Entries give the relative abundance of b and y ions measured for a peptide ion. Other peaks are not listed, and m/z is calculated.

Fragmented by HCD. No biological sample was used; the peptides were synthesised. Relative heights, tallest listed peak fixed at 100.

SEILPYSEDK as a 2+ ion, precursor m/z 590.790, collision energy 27
217.082 = 48 b2
262.140 = 2 y2
330.166 = 49 b3
369.669 = 11 y6^2
391.182 = 1 y3
426.211 = 2 y7^2
443.250 = 6 b4
478.214 = 6 y4
641.278 = 4 y5
738.330 = 100 y6
851.415 = 36 y7
964.499 = 26 y8

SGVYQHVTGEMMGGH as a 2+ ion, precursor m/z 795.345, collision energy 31
156.077 = 100 y1
213.098 = 18 y2
244.129 = 22 b3
270.120 = 29 y3
401.160 = 13 y4
407.193 = 8 b4
528.224 = 7 y10^2
532.201 = 11 y5
535.251 = 4 b5
672.310 = 19 b6
673.784 = 10 y12^2
718.265 = 12 y7
771.378 = 20 b7
819.312 = 33 y8
872.426 = 7 b8
918.381 = 19 y9
1055.440 = 27 y10
1058.490 = 9 b10
1183.498 = 2 y11
1189.531 = 8 b11
1320.571 = 4 b12
1377.593 = 3 b13
1434.614 = 9 b14

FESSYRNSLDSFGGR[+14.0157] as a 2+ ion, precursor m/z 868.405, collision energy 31
189.135 = 10 y1
277.118 = 11 b2
303.178 = 4 y3
450.246 = 2 y4
537.278 = 100 y5
561.786 = 3 y10^2
643.318 = 4 y11^2
652.305 = 10 y6
730.350 = 81 y13^2
765.389 = 4 y7
770.347 = 9 b6
852.421 = 16 y8
966.464 = 19 y9
1084.506 = 3 b9
1199.533 = 88 b10
1433.633 = 3 b12
1547.676 = 9 b14

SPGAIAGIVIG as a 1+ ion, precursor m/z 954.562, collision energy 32
185.092 = 4 b2
189.123 = 3 y2
242.114 = 14 b3
288.192 = 3 y3
313.151 = 74 b4
426.235 = 68 b5
497.272 = 32 b6
554.293 = 85 b7
667.377 = 100 b8
766.446 = 59 b9
879.530 = 9 b10

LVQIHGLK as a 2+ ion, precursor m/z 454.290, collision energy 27
147.113 = 7 y1
213.160 = 28 b2
260.197 = 2 y2
317.218 = 13 y3
341.218 = 12 b3
348.214 = 13 y6^2
397.748 = 27 y7^2
567.361 = 27 y5
591.361 = 3 b5
648.383 = 4 b6
695.420 = 100 y6
761.467 = 3 b7
794.488 = 23 y7

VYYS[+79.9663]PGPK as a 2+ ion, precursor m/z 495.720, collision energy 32
147.113 = 60 y1
244.166 = 29 y2
263.139 = 21 b2
301.187 = 7 y3
398.240 = 100 y4
565.238 = 16 y5
728.302 = 42 y6
891.365 = 39 y7

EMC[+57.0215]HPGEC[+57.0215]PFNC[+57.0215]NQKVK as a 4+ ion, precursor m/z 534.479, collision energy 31
147.113 = 15 y1
246.181 = 8 y2
374.276 = 5 y3
378.862 = 15 y9^3
388.708 = 5 y6^2
432.206 = 5 y10^3
445.729 = 11 y7^2
502.335 = 3 y4
519.263 = 17 y8^2
526.578 = 9 y13^3
567.790 = 100 y9^2
572.264 = 5 y14^3
616.378 = 5 y5
625.608 = 15 y15^3
647.805 = 14 y10^2
669.288 = 1 y16^3
740.837 = 3 y12^2
776.408 = 13 y6
789.364 = 27 y13^2
890.451 = 25 y7
1037.520 = 8 y8
1134.572 = 5 y9

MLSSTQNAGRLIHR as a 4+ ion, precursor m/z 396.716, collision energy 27
175.119 = 23 y1
245.132 = 16 b2
274.840 = 2 y7^3
312.178 = 7 y2
332.164 = 5 b3
376.238 = 22 y6^2
411.756 = 31 y7^2
418.234 = 1 y11^3
425.262 = 2 y3
468.778 = 100 y8^2
520.244 = 3 b5
532.807 = 27 y9^2
580.298 = 2 b11^2
583.331 = 27 y10^2
626.847 = 21 y11^2
670.363 = 20 y12^2

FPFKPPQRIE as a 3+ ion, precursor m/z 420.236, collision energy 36
148.060 = 2 y1
245.128 = 6 b2
321.682 = 8 y5^2
370.208 = 38 y6^2
417.246 = 3 y3
434.256 = 4 y7^2
545.304 = 6 y4
642.357 = 32 y5
739.410 = 100 y6
867.505 = 8 y7
1014.573 = 5 y8